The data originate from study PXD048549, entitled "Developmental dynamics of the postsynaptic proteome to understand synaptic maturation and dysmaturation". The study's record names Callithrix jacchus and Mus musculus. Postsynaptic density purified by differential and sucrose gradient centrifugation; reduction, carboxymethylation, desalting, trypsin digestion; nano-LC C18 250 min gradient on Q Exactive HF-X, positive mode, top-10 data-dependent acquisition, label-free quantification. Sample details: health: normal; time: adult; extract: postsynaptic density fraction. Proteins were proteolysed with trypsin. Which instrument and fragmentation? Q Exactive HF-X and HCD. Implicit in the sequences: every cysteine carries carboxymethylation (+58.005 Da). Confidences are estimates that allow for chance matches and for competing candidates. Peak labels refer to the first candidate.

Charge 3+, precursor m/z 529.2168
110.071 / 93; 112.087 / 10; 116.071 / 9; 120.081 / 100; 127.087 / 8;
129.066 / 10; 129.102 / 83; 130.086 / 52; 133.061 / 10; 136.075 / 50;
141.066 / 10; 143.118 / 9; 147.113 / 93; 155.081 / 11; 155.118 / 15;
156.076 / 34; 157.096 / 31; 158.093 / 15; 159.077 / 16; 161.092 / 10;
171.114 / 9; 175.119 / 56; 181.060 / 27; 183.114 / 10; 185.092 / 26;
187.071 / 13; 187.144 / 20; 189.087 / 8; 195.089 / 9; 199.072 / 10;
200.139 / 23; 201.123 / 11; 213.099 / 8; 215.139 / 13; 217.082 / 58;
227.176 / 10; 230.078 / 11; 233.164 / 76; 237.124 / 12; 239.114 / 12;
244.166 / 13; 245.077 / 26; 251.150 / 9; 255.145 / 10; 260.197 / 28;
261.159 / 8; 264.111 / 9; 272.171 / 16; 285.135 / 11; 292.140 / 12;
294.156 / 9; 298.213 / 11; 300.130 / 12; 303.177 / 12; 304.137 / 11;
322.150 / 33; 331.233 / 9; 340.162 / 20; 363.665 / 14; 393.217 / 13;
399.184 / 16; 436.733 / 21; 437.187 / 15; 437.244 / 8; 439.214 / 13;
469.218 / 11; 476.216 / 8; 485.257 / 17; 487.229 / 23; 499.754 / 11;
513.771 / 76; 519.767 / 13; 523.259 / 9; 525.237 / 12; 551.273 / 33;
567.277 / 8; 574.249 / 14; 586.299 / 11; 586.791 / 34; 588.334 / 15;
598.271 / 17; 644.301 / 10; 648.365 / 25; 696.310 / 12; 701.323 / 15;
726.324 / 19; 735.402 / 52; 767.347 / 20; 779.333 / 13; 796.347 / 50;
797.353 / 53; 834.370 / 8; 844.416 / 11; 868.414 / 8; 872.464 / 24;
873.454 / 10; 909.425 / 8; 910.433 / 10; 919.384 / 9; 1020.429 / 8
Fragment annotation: 110.07 = immonium H, 136.08 = immonium Y, 156.08 = y1, 195.09 = y2-H2O, 213.10 = y2, 217.08 = a2, 245.08 = b2, 300.13 = y3, 437.19 = y4, 574.25 = y5, 919.38 = y8, 1020.43 = y9
Best candidate: DEGTYTCALHHSGH
Match confidence: 90%
Elemental formula: C65H92N20O25S | Monoisotopic mass: 1584.6263 Da | Mass error: +1.4 ppm | Explained intensity: 16% | Cleavages seen: 8 of 13 | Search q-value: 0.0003 | Taxon: Callithrix jacchus | Residues whose order the peaks leave open: D1-E2, G3-Y5, C7-L9